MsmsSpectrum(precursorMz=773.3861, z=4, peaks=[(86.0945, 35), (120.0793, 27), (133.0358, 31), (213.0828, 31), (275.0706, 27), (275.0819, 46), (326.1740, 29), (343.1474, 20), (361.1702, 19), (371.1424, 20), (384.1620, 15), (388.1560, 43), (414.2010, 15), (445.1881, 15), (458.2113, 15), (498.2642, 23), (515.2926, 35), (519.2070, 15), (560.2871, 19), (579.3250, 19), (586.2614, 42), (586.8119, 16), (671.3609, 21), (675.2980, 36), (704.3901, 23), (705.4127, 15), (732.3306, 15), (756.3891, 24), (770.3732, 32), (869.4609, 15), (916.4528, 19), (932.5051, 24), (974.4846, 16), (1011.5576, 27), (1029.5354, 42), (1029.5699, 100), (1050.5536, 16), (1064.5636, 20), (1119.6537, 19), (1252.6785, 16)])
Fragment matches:
- 704.3901: y6
- 932.5051: y8 +DL
- 1029.5699: y9 +P
- 515.2926: y9 2+
- 275.0819: b2 +NC(cam)
- 519.2070: b4 +LM
- 1011.5576: y9-H2O
- 371.1424: b3-NH3
- 326.1740: internal PDL
- 458.2113: internal SLC(cam)P
- 86.0945: immonium L/I
Proposed peptides:
1. NC(cam)LMQLIQTHVLSYSLC(cam)PDLMEIALK (possible)
Precursor neutral mass: 3089.515 Da

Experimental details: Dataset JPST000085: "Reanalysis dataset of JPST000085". Sample organism: Homo sapiens. Sample details: strain: 585A1 induced pluripotent stem cell line; material: cells. enzyme=trypsin. Acquisition was done on TripleTOF 5600.